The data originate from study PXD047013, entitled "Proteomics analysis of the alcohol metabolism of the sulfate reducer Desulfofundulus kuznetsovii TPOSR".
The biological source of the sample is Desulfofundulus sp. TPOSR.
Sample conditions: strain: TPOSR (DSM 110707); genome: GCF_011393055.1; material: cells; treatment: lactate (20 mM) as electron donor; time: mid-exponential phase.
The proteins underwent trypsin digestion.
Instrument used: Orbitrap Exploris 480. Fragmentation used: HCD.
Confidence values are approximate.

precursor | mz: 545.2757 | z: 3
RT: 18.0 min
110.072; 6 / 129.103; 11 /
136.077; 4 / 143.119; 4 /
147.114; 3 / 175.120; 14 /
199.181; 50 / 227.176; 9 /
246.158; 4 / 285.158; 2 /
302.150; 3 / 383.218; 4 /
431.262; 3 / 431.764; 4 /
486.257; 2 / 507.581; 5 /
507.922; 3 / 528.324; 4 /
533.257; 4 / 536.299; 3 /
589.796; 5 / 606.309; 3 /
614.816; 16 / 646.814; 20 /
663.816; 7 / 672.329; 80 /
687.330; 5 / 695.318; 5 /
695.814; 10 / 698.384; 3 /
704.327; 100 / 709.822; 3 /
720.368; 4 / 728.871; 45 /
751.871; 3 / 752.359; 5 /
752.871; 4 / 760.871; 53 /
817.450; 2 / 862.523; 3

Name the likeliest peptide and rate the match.
LLDNLRDTM[Oxidation]YHAR - 99%

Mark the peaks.
175.120 -> y1+ +R; 246.158 -> y2+ +A; 383.218 -> y3+ +H; 533.257 -> y8++; 589.796 -> y9++ +L; 646.814 -> y10++ +N; 704.327 -> y11++ +D; 760.871 -> y12++ +L; 507.581 -> y12+++; 227.176 -> b2+ +LL; 614.816 -> y10-CH4SO++; 672.329 -> y11-CH4SO++; 695.318 -> y11-H2O++; 695.814 -> y11-NH3++; 728.871 -> y12-CH4SO++; 751.871 -> y12-H2O++; 752.359 -> y12-NH3++; 199.181 -> a2+; 110.072 -> imm. H; 136.077 -> imm. Y